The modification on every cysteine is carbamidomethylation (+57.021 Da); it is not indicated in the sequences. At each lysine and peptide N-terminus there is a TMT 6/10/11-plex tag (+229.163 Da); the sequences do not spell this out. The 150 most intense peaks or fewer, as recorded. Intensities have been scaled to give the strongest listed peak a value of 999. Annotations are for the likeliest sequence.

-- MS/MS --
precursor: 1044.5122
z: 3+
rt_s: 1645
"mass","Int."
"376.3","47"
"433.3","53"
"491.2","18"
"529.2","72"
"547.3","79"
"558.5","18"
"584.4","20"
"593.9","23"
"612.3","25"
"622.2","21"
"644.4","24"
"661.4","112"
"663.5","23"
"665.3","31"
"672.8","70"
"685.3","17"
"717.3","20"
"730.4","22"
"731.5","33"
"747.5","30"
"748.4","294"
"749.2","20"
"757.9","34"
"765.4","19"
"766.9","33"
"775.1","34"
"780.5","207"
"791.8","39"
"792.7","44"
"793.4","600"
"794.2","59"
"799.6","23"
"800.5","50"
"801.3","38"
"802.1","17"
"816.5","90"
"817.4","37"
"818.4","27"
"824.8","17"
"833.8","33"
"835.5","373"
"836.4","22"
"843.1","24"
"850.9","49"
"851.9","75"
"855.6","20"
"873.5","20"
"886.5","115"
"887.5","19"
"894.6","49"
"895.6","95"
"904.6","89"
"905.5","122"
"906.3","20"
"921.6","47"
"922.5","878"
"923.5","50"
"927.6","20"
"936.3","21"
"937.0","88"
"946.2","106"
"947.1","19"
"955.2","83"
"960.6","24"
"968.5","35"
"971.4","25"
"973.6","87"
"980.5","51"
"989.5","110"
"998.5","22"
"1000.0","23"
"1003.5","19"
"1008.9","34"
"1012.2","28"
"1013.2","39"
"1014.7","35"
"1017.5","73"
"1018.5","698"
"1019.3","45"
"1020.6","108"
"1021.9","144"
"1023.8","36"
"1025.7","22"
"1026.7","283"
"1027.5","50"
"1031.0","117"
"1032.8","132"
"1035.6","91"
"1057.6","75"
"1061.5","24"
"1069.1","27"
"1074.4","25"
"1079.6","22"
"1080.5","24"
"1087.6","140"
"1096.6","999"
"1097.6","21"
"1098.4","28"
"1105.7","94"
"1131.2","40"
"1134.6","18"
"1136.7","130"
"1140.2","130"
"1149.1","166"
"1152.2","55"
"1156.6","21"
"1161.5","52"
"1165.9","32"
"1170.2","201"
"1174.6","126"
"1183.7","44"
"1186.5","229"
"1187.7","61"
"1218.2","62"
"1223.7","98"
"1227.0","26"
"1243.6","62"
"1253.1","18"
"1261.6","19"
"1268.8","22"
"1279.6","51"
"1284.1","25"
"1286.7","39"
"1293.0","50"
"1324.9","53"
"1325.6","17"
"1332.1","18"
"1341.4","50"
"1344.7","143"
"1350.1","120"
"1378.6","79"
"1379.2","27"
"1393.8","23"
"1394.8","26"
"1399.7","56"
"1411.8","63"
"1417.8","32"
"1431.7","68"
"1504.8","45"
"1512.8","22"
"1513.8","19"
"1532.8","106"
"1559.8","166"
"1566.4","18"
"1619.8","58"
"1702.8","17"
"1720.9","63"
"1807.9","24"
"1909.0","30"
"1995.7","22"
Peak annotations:
| m/z | ion |
|---|---|
| 376.3 | y1 |
| 433.3 | y2 |
| 547.3 | y3 |
| 661.4 | y4 |
| 748.4 | y5 |
| 835.5 | y6 |
| 922.5 | y7 |
| 1035.6 | y8 |
| 1136.7 | y9 |
| 1223.7 | y10 |
| 1324.9 | y11 |
| 1411.8 | y12 |
| 1512.8 | y13 |
| 800.5 | y14(2+) |
| 894.6 | y16(2+) |
| 973.6 | y18(2+) |
| 1057.6 | y20(2+) |
| 1170.2 | y22(2+) |
| 793.4 | b5 |
| 1018.5 | b7 |
| 1186.5 | b9 |
| 1243.6 | b10 |
| 1344.7 | b11 |
| 1431.7 | b12 |
| 1532.8 | b13 |
| 766.9 | b13(2+) |
| 1619.8 | b14 |
| 1720.9 | b15 |
| 1807.9 | b16 |
| 904.6 | b16(2+) |
| 1909.0 | b17 |
| 955.2 | b17(2+) |
| 998.5 | b18(2+) |
| 1105.7 | b20(2+) |
| 1149.1 | b21(2+) |
| 1350.1 | b25(2+) |
| 644.4 | y4-17 |
| 731.5 | y5-17 |
| 905.5 | y7-17 |
| 1394.8 | y12-17 |
| 873.5 | b6-17 |
| 895.6 | b16-18(2+) |
| 946.2 | b17-18(2+) |
| 989.5 | b18-18(2+) |
| 1096.6 | b20-18(2+) |
| 1140.2 | b21-18(2+) |
| 1087.6 | a8 |
| 749.2 | y5+i |
| 794.2 | b5+i |
| 836.4 | y6+i |
| 906.3 | y7-17+i |
| 923.5 | y7+i |
| 1187.7 | b9+i |
| 1513.8 | y13+i |
Possible sequences:
1) TCSSQPQPAGTSTSTSTSTISSSNNGK - confident
Mods: only the fixed ones
Formula: C119[13C]8H213N35[15N]2O52S
Monoisotopic mass: 3130.5090 Da
Explained intensity: 63%
Bond coverage: 20 of 26
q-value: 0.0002
Species: Homo sapiens
Observed mass: 3130.515 Da

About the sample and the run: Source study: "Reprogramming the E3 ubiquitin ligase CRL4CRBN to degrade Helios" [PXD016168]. Sampled organism(s): Homo sapiens. The sample: run type: fraction series; strain: Jurkat; material: cells; health: T-cell acute lymphoblastic leukemia cell line; time: 4 hours; tmt channels: vehicle (DMSO) x3, ALV1 1 µM, ALV2 1 µM; fraction: 16. Peptides were generated by digestion with trypsin. The spectra come from Orbitrap Fusion Lumos, and fragmentation was by CID. Fragment tolerance: 0.5 m/z.